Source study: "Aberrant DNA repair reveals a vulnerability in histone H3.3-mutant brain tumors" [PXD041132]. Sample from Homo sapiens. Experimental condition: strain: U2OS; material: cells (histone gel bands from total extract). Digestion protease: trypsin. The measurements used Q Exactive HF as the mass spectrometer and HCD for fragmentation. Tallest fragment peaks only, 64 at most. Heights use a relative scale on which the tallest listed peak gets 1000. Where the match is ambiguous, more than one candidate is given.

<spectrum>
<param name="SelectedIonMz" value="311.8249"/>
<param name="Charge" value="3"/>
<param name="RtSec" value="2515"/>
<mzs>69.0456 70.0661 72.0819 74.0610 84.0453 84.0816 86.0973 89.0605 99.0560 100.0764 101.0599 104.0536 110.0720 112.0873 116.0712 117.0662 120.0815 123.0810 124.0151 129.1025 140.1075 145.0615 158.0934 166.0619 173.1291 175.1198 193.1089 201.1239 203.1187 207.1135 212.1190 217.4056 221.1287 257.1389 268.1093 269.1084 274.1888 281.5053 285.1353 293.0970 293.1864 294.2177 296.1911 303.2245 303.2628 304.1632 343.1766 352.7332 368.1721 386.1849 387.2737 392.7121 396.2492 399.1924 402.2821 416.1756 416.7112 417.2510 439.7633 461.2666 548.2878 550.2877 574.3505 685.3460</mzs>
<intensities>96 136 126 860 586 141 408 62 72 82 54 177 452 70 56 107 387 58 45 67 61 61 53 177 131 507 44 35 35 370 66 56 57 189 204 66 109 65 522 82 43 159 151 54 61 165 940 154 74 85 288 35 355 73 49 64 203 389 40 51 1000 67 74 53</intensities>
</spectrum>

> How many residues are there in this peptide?
It has 7 residues.

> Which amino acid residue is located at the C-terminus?
The residue is arginine (R).

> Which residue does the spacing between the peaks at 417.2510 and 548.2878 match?
The observed gap, 131.0368, agrees with the residue mass of methionine (M), 131.0405.

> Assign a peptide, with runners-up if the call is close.
* TFHMLER: 99%

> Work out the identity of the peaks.
175.1198 (y1); 304.1632 (y2); 417.2510 (y3); 548.2878 (y4); 685.3460 (y5); 343.1766 (y5++); 416.7112 (y6++); 386.1849 (b3); 158.0934 (y1-NH3); 368.1721 (b3-H2O); 74.0610 (a1); 221.1287 (a2); 257.1389 (internal FH-CO); 269.1084 (internal HM); 285.1353 (internal FH); 416.1756 (internal FHM); 84.0453 (Imm-E-H2O); 86.0973 (Imm-L/I); 104.0536 (Imm-M); 110.0720 (Imm-H); 112.0873 (Imm-R-NH3); 120.0815 (Imm-F)